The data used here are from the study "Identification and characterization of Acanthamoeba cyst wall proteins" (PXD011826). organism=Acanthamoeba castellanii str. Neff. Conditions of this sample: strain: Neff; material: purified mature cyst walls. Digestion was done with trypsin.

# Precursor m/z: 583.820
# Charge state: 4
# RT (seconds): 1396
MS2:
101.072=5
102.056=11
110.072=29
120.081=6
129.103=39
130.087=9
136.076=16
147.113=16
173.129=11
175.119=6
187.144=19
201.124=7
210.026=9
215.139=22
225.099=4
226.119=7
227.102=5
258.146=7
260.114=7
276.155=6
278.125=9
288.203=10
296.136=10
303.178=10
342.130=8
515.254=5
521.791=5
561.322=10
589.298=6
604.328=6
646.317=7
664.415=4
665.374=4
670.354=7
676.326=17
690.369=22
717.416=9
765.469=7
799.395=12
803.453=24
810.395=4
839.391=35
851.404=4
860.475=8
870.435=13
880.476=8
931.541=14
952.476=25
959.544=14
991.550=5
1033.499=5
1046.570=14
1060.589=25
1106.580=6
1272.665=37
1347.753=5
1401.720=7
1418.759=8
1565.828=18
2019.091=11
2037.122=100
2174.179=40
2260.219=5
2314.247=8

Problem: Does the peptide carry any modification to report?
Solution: No, there is none to report.

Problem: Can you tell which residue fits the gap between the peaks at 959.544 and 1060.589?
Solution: That is a gap of 101.045, so it matches threonine (T) (residue mass 101.048).

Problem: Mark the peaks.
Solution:
147.113 → y1
276.155 → y2
561.322 → y5
690.369 → y6
803.453 → y7
931.541 → y8
1046.570 → y9
1272.665 → y11
2037.122 → y18
2174.179 → y19
296.136 → b3
860.475 → b8
959.544 → b9
1060.589 → b10
1401.720 → b13
129.103 → y1-H2O
130.087 → y1-NH3
258.146 → y2-H2O
2019.091 → y18-H2O
278.125 → b3-H2O
521.791 → b10-H2O++
173.129 → TV-CO internal
187.144 → IT-CO internal
201.124 → TV internal
215.139 → IT internal
225.099 → SH internal
227.102 → PE internal
342.130 → PED internal
664.415 → PRPITV internal
102.056 → Imm-E
110.072 → Imm-H

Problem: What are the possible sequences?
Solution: ASHPRPITVTPEDKLETALEK - secure, 99%

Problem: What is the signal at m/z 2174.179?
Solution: You are looking at y19 at m/z 2174.179, which corresponds to the last 19 residues (HPRPITVTPEDKLETALEK), charge 1+.

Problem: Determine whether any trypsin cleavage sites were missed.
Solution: 1: after K14.